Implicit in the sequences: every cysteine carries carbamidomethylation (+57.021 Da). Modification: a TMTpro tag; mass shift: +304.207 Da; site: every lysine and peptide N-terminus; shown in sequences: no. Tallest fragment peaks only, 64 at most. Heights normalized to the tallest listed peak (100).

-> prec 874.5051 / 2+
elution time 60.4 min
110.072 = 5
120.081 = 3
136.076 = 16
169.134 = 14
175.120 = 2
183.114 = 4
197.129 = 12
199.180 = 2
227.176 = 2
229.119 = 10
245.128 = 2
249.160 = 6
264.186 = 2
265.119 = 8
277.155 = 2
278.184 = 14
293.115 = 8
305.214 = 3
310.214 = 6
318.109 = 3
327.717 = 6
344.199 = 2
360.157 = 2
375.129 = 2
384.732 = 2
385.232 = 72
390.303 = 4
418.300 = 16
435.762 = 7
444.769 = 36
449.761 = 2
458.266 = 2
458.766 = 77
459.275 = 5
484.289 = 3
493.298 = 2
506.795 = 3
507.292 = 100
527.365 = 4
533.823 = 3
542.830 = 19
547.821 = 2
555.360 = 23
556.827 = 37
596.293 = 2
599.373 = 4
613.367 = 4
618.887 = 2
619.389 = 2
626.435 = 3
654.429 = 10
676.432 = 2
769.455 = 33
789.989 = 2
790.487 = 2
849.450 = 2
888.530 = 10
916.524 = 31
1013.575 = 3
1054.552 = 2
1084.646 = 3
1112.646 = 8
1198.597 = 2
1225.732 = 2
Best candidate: IHVDFPVILYEV - firm, 99%
Formula: C79[13C]7H131N15[15N]2O21 | Theoretical neutral mass: 1746.9881 Da | Precursor error: +4.3 ppm | Share of listed intensity explained: 58% | Cleavages seen: 8 of 11 | Protein: Tumor suppressor candidate 2 (Tusc2, Q9WVF8) | Residues: 99-110 | Taxon: Mus musculus | Observed mass: 1746.996 Da | Stretches of unproven order: L9-V12
Peak identities:
- 110.072: immonium H
- 120.081: immonium F
- 136.076: immonium Y
- 169.134: internal-PV-CO
- 197.129: internal-PV
- 199.180: internal-IL-CO
- 227.176: internal-IL
- 229.119: y2-H2O
- 245.128: internal-FP
- 249.160: internal-LY-CO
- 265.119: internal-YE-CO
- 277.155: internal-LY
- 293.115: internal-YE
- 305.214: cleaved tag
- 310.214: internal-PVI
- 344.199: internal-FPV
- 360.157: internal-DFP
- 390.303: a1
- 418.300: b1
- 507.292: b6++
- 527.365: a2
- 547.821: b7-H2O++
- 555.360: b2
- 556.827: b7++
- 613.367: b8++
- 626.435: a3
- 654.429: b3
- 769.455: b4
- 888.530: a5
- 916.524: b5
- 1013.575: b6
- 1084.646: a7
- 1112.646: b7
- 1225.732: b8

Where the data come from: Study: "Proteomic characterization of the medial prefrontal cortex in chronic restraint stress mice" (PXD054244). Taxon: Mus musculus. Experimental condition: material: medial prefrontal cortex. Proteins were digested with trypsin. Which instrument? Orbitrap Fusion Lumos.